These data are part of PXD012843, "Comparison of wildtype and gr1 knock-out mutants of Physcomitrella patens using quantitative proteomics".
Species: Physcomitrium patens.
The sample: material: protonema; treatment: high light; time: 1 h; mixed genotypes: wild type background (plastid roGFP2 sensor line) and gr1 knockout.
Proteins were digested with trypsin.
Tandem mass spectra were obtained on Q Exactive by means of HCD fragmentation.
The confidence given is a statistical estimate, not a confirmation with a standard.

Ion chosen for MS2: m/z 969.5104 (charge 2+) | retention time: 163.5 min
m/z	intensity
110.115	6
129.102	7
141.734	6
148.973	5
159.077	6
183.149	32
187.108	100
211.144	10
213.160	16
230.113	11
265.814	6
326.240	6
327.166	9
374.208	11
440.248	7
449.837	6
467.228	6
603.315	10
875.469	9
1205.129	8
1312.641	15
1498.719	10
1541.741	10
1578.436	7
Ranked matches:
* TGAPIYIEEM(+15.99)LHVAPIPA (high, 90%)
Error: +4.9 ppm; Backbone bonds with an ion: 6 of 17; Protein match: Hydroperoxide lyase (hpl, Q8L6G1); Protein positions: 274-291; Protein's organism: Physcomitrium patens; Cleavage: one end was not made by the enzyme
Labelled peaks: 187.11 -> y2; 183.15 -> int PI-28; 230.11 -> b3; 374.21 -> int PIY; 211.14 -> int PI; 603.32 -> b6; 327.17 -> b4; 440.25 -> b5; 159.08 -> b2